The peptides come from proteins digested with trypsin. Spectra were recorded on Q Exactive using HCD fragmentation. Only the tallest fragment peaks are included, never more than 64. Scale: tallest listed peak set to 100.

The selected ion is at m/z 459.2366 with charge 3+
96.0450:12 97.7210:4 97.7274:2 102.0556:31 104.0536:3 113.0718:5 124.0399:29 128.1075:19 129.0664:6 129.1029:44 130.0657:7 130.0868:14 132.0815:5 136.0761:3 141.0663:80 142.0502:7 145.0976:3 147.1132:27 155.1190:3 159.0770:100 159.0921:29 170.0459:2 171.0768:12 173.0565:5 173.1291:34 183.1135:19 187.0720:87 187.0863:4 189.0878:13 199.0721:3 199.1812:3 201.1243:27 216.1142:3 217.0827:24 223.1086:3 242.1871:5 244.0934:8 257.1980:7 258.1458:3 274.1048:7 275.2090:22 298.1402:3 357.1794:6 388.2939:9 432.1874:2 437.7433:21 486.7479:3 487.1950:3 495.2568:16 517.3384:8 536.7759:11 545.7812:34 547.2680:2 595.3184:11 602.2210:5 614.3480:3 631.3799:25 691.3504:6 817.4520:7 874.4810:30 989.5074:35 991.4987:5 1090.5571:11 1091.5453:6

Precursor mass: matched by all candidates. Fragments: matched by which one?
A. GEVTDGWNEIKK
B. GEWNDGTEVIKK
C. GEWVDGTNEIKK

GEVTDGWNEIKK (A). Compare the matched b and y ions: 14 for A, 7 for B and 7 for C.

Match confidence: confident, 99%
Peak identities: 102.06 is imm(E) | 129.10 is y1-H2O | 130.09 is y1-NH3 | 147.11 is y1 | 159.08 is a2 | 159.09 is imm(W) | 173.06 is internal-DG | 173.13 is internal-VT-CO | 183.11 is internal-VT-H2O | 187.07 is b2 | 189.09 is internal-TD-CO | 199.07 is internal-TD-H2O | 201.12 is internal-VT | 217.08 is internal-TD | 242.19 is internal-IK | 244.09 is internal-NE | 257.20 is y2-H2O | 258.15 is a3 | 274.10 is internal-TDG | 275.21 is y2 | 357.18 is internal-NEI | 388.29 is y3 | 437.74 is y7^2 | 486.75 is y8-NH3^2 | 487.20 is internal-GWNE | 495.26 is y8^2 | 517.34 is y4 | 536.78 is y9-H2O^2 | 545.78 is y9^2 | 595.32 is y10^2 | 614.35 is y5-NH3 | 631.38 is y5 | 817.45 is y6 | 874.48 is y7 | 989.51 is y8 | 1090.56 is y9